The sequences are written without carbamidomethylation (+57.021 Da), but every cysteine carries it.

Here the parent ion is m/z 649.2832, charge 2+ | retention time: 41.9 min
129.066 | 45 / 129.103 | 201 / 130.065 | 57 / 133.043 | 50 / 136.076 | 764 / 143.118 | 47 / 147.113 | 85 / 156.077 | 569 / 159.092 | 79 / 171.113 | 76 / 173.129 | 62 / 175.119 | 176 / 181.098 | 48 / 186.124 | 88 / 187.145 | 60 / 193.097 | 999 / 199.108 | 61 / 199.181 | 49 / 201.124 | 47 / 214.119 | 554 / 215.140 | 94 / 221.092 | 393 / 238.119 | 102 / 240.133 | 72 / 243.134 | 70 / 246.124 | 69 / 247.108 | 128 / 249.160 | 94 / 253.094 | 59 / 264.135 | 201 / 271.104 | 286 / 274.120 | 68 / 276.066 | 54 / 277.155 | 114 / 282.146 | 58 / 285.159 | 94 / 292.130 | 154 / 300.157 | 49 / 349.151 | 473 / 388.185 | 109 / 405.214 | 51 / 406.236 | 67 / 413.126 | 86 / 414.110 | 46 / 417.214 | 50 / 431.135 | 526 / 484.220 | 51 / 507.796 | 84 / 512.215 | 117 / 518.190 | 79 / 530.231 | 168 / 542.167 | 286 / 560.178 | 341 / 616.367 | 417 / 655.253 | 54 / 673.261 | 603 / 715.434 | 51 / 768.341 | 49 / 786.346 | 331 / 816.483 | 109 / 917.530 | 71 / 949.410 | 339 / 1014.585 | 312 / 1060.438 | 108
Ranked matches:
* GYQYILECDH [0.99]
Mods: only the fixed ones | Monoisotopic mass: 1296.5445 Da | Share of listed intensity explained: 67% | Cleavages seen: 8 of 9 | Source protein: Beta-crystallin A3 (CRYBA1, P05813) | Species: Homo sapiens | Cleavage: one end was not made by the enzyme | Order not fixed by the main ion series: G1-Y2
Fragment matches: 156.077 y1, 271.104 y2, 431.135 y3, 560.178 y4, 673.261 y5, 786.346 y6, 949.410 y7, 221.092 b2, 349.151 b3, 512.215 b4, 253.094 y2-H2O, 413.126 y3-H2O, 542.167 y4-H2O, 655.253 y5-H2O, 768.341 y6-H2O, 1060.438 y8-NH3, 530.231 y8-H2O^2, 193.097 a2, 484.220 a4, 215.140 internal-LE-CO, 243.134 internal-LE, 249.160 internal-YI-CO, 264.135 internal-YQ-CO, 276.066 internal-CD, 277.155 internal-YI, 292.130 internal-YQ, 405.214 internal-QYI, 518.190 internal-LECD, 133.043 immonium C(cam), 136.076 immonium Y

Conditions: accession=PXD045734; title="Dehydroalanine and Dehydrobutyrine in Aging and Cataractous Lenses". Sample: Homo sapiens. Conditions of this sample: material: lens fiber cells; extract: urea-insoluble fraction; lens region: outer nucleus. Proteolysis was carried out with trypsin. Setup: Q Exactive, HCD.